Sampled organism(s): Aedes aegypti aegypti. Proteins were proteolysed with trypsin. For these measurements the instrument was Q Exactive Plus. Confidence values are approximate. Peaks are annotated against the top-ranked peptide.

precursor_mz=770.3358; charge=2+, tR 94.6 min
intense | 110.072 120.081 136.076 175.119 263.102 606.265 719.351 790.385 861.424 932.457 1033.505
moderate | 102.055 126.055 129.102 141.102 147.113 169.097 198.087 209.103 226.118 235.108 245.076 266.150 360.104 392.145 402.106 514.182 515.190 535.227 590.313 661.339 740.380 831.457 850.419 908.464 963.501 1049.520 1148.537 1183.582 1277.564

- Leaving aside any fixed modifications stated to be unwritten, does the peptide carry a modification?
  Yes. Modification(s): carbamidomethylation on C11.

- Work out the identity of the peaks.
  861.424 y8+
790.385 y7+
120.081 imm. F
606.265 y5+
932.457 y9+
719.351 y6+
1033.505 y10+
263.102 b2+
175.119 y1+
1148.537 y11+
535.227 y4+
245.076 internal DE
235.108 a2+
102.055 imm. E
392.145 b3+
360.104 internal DED
1277.564 y12+

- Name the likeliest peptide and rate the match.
  1. FDEDTAAAIAC(+57.02)AER | fairly high, 90%

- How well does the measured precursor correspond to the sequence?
  m/z calculated: 770.3408. Resulting error: -6.5 ppm.